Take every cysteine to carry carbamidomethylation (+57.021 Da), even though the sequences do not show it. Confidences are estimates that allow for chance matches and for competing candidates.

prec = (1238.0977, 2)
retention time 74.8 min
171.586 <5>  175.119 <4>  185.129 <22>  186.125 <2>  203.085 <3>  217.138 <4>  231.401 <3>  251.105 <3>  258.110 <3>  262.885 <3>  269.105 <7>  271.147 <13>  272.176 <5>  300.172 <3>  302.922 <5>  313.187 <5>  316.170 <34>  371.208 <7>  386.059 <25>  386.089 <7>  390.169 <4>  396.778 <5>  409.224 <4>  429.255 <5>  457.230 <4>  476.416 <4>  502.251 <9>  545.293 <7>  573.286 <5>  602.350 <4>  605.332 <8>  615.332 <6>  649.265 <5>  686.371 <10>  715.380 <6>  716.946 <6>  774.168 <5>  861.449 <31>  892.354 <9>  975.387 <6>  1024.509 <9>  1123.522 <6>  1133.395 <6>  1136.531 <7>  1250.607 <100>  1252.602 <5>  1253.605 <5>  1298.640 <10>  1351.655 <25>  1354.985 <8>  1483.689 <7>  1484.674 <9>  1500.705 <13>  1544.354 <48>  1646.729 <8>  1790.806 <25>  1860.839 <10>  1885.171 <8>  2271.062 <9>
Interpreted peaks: 185.13 [b2], 203.09 [int. AM], 272.18 [int. LW-CO], 300.17 [int. LW], 316.17 [b3], 371.21 [int. LWA], 390.17 [int. PEY], 429.26 [b4], 502.25 [int. AMLW], 602.35 [y5], 615.33 [b5], 649.27 [int. PEYMQ], 686.37 [b6], 861.45 [y7], 1024.51 [y8], 1136.53 [y9-NH3], 1250.61 [y10], 1351.66 [y11], 1860.84 [y16]
Likeliest peptide: IAMLWAGSYMTPEYMQNEVIK [0.99]
Calculated monoisotopic mass: 2474.1684 Da; Bonds covered: 10 of 20; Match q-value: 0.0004; Protein match: ABC transporter, solute-binding protein (FUT82_11165, A0A0B7GQD9); Position in protein: 285-305; Observed mass: 2474.181 Da; Order not shown by the fragments: I1-A2, G7-M10, P12-E13, M15-Q16, N17-K21

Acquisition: Experimental condition: organism: Treponema phagedenis; material: cell pellet. The peptides result from digestion with trypsin. Acquisition was done on Q Exactive.